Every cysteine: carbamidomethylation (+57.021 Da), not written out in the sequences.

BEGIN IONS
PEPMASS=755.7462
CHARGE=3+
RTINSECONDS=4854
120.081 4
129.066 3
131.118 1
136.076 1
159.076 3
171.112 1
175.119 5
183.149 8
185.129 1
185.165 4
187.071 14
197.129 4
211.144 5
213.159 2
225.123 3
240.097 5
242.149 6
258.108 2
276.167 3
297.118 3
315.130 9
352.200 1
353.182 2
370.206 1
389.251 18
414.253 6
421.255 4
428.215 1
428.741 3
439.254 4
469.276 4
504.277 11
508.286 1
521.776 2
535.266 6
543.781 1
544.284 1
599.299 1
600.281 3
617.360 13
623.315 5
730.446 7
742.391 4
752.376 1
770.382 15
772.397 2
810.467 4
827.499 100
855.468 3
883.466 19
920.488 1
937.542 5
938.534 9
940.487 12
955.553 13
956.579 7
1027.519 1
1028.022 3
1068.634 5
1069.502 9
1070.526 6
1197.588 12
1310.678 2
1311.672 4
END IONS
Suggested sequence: LAVHSDFLGEQLQPLLDLTR [confident, 99%]
Modified residues: none; Monoisotopic mass: 2264.2165 Da; Explained intensity: 84%; Bonds covered: 17 of 19; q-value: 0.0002; From protein: Putative cytochrome P450 139 (cyp139, P9WPM1); Taxon: Mycobacterium tuberculosis
Annotated peaks:
y1	175.119
y2	276.167
y3	389.251
y4	504.277
y5	617.360
y6	730.446
y7	827.499
y7 2+	414.253
y8	955.553
y9	1068.634
b2	185.129
b4	421.255
b5	508.286
b6	623.315
b7	770.382
b8	883.466
b9	940.487
b10 2+	535.266
b11	1197.588
b11 2+	599.299
b12	1310.678
y7-NH3	810.467
y8-H2O	937.542
y8-NH3	938.534
y8-H2O 2+	469.276
b7-H2O	752.376
a7	742.391
a8	855.468
internal GE-CO	159.076
internal AV	171.112
internal PL-CO	183.149
internal GE	187.071
internal PL	211.144
internal EQ-H2O	240.097
internal QL	242.149
internal EQ	258.108
internal GEQ-H2O	297.118
internal GEQ	315.130
internal QLQ	370.206
internal LGEQ	428.215
internal PLLD	439.254
Imm-F	120.081

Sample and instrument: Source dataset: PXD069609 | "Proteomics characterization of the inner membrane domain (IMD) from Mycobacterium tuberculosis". The sample comes from Mycobacterium tuberculosis TBR27. Conditions of this sample: material: inner membrane domain fraction; medium: Middlebrook 7H9 with OADC. Digestion enzyme: trypsin. The mass spectrometer used for acquisition was Q Exactive.